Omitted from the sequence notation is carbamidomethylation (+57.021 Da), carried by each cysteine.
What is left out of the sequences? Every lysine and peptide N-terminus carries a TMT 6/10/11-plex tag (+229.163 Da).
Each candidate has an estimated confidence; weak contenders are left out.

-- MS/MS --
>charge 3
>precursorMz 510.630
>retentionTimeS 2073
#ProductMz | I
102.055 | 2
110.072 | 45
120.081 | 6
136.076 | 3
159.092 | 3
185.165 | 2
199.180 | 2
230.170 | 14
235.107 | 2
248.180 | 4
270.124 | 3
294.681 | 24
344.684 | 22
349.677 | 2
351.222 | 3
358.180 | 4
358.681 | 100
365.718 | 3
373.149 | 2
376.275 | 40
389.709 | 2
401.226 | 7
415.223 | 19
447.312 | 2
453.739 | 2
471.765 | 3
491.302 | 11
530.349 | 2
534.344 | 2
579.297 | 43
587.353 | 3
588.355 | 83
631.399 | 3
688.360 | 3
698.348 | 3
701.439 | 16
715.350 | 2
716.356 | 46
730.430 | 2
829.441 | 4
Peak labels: {"376.28": "y1", "491.30": "y2", "588.36": "y3", "294.68": "y3^2+", "701.44": "y4", "351.22": "y4^2+", "579.30": "b3", "716.36": "b4", "358.68": "b4^2+", "829.44": "b5", "415.22": "b5^2+", "471.77": "b6^2+", "698.35": "b4-18", "349.68": "b4-18^2+", "688.36": "a4", "110.07": "imm. H", "120.08": "imm. F", "230.17": "cleaved tag"}
Best hit: FSDHILPDK (0.99)
Molecular formula: C65[13C]8H114N14[15N]2O19 | Monoisotopic mass: 1528.8655 Da | Matched intensity: 86% | Cleavages seen: 6 of 8 | Neutral mass: 1528.868 Da | Residues the ladder does not order: F1-D3

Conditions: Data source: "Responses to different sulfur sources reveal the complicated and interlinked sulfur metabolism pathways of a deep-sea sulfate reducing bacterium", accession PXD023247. The sample was taken from Oceanidesulfovibrio marinus. Conditions of this sample: run type: fraction series; strain: CS1; material: cells. Digestion of the proteins employed trypsin. Tandem mass spectra were obtained on Q Exactive Plus by means of HCD fragmentation.